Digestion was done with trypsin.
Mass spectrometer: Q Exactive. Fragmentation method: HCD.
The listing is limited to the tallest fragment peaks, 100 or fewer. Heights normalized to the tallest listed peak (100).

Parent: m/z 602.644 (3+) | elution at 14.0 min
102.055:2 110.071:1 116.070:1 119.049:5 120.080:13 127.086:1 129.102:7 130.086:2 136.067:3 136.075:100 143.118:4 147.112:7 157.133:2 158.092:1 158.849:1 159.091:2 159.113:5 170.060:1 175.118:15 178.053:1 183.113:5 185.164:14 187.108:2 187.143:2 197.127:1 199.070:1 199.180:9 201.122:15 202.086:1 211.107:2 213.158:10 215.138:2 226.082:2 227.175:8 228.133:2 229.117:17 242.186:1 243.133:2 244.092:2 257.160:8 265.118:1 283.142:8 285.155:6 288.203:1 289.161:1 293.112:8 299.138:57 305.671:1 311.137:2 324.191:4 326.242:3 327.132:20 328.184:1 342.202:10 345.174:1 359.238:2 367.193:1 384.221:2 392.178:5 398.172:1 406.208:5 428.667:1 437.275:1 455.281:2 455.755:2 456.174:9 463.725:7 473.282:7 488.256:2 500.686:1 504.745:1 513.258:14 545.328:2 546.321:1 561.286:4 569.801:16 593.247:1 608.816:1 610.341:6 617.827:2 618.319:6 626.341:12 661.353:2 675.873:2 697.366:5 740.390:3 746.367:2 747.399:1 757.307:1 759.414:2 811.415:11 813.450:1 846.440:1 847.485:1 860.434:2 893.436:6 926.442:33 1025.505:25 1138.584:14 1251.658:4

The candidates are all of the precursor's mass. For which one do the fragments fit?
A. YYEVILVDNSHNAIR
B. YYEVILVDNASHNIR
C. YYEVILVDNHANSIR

A - YYEVILVDNSHNAIR. Matching the b and y ions to the spectrum gives 21 for A, 17 for B and 17 for C.

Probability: 99%
What each peak is:
Imm-E	102.055
Imm-H	110.071
Imm-Y	136.075
y1-NH3	158.092
y1	175.118
VI-CO internal	185.164
IL-CO internal	199.180
EV-CO internal	201.122
EV-H2O internal	211.107
VI internal	213.158
IL internal	227.175
EV internal	229.117
YE-CO internal	265.118
y2	288.203
YE internal	293.112
a2	299.138
y5 2+	305.671
EVI-H2O internal	324.191
VIL internal	326.242
b2	327.132
LVD internal	328.184
EVI internal	342.202
y3	359.238
YEV internal	392.178
y7 2+	406.208
EVIL internal	455.281
b3	456.174
y8 2+	463.725
y4	473.282
y9-NH3 2+	504.745
y9 2+	513.258
y10-NH3 2+	561.286
y10 2+	569.801
y5	610.341
y11-NH3 2+	617.827
y11 2+	626.341
y12 2+	675.873
y6	697.366
y13 2+	740.390
y7	811.415
y8	926.442
y9	1025.505
y10	1138.584
y11	1251.658